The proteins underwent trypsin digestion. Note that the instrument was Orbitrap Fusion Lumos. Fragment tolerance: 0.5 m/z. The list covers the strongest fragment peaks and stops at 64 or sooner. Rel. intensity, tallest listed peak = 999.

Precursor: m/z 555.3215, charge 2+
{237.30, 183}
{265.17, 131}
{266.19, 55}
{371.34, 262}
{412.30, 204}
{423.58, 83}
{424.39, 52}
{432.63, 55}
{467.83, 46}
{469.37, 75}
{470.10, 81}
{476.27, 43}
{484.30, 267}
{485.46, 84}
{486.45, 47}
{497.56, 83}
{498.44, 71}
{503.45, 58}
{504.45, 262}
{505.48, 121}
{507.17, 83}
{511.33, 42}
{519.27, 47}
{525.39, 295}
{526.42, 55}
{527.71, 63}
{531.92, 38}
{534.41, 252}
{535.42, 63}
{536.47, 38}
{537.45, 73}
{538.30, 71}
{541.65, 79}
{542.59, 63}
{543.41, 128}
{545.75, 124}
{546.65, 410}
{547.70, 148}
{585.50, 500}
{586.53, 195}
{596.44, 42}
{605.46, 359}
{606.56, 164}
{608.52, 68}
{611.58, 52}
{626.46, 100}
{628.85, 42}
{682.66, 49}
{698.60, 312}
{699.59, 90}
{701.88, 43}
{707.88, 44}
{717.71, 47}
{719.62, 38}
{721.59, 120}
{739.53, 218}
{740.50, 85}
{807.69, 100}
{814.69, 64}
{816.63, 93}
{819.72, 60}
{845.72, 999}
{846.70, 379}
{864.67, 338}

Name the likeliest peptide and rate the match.
TYFITLPVR, probability 0.99

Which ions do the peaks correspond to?
845.72 (y7), 585.50 (y5), 546.65 (precursor-H2O²⁺), 846.70 (y7+i), 698.60 (y6), 525.39 (b4), 484.30 (y4), 371.34 (y3), 739.53 (b6), 412.30 (b3), 586.53 (y5+i), 237.30 (a2), 265.17 (b2), 721.59 (b6-H2O), 626.46 (b5), 699.59 (y6+i), 740.50 (b6+i), 485.46 (y4+i), 423.58 (y7²⁺), 608.52 (b5-H2O), 526.42 (b4+i)

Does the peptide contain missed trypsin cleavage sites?
None.

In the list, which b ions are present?
b2, b3, b4, b5 and b6.